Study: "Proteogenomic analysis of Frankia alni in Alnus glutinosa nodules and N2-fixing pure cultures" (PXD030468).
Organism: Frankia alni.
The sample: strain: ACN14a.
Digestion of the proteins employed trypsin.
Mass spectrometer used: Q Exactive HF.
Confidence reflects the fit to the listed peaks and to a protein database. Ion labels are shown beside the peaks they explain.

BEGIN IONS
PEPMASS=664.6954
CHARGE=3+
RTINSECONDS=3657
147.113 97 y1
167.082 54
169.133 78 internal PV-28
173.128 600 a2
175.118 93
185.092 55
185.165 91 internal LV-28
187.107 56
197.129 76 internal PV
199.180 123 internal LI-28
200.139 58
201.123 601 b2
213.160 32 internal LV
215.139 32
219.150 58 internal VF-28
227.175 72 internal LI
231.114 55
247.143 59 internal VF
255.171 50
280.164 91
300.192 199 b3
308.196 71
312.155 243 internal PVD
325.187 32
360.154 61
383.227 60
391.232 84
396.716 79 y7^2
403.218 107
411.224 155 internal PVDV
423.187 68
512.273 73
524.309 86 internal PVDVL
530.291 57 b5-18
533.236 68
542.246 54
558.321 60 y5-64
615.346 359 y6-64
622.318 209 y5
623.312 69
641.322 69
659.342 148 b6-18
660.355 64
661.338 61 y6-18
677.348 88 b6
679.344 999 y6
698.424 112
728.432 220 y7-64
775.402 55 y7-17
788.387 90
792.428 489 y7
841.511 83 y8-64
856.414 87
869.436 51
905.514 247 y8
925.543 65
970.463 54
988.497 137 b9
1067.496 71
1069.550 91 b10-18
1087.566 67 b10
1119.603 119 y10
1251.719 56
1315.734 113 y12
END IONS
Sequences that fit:
- SLVFTEPVDVLIGSM[+15.9949]QLK: high
Modifications: oxidation on M15
Molecular formula: C90H150N20O28S
Precursor error: -0.3 ppm
Bond coverage: 10 of 17
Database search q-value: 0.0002
Taxon: Frankia alni
Observed mass: 1991.064 Da